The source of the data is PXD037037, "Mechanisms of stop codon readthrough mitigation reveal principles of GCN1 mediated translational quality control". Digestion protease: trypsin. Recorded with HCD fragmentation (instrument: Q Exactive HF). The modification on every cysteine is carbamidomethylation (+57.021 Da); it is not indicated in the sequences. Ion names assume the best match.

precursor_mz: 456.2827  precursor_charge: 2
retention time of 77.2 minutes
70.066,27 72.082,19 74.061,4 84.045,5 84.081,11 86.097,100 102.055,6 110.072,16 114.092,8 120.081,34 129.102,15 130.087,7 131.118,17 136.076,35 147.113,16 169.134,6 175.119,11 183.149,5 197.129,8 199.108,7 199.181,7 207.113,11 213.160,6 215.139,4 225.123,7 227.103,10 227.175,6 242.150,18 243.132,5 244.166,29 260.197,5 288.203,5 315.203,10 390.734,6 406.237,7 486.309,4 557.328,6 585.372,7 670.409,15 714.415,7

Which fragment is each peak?
147.113 is y1, 244.166 is y2, 315.203 is y3, 557.328 is y5, 670.409 is y6, 242.150 is b2, 129.102 is y1-H2O, 130.087 is y1-NH3, 390.734 is y7-H2O²⁺, 225.123 is b2-NH3, 199.181 is int. IL-CO, 215.139 is int. LE-CO, 227.175 is int. IL, 243.132 is int. LE, 70.066 is imm. P, 84.045 is imm. E-H2O, 84.081 is imm. K-NH3, 86.097 is imm. L/I, 102.055 is imm. E

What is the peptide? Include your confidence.
IQILEAPK, probability 0.99

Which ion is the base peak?
Peak m/z 86.097 -> imm. L/I: the immonium ion of leucine or isoleucine.

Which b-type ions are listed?
b2.

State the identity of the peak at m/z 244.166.
The peak at m/z 244.166 comes from y2, that is, the last 2 residues (PK), charge 1+.